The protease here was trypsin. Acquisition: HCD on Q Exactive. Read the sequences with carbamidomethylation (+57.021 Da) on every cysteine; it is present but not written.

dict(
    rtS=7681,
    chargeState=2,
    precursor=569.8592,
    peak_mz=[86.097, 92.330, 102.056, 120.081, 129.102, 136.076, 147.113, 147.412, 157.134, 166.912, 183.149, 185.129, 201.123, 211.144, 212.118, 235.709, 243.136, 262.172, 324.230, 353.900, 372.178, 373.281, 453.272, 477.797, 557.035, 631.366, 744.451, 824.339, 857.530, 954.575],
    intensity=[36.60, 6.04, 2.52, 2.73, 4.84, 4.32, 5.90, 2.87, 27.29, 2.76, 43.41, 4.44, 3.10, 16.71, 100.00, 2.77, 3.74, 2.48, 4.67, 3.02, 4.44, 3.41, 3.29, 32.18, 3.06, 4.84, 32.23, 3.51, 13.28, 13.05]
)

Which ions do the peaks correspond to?
y1+ = 147.11, y3+ = 373.28, y5+ = 631.37, y6+ = 744.45, y7+ = 857.53, y8++ = 477.80, b2+ = 185.13, y1-H2O+ = 129.10, a2+ = 157.13, int. LP-CO = 183.15, int. LP = 211.14, int. LE = 243.14, int. LPI = 324.23, int. LEE = 372.18, int. PILE = 453.27, L/I immonium = 86.10, E immonium = 102.06

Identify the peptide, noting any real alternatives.
ALPILEELLK, probability 99%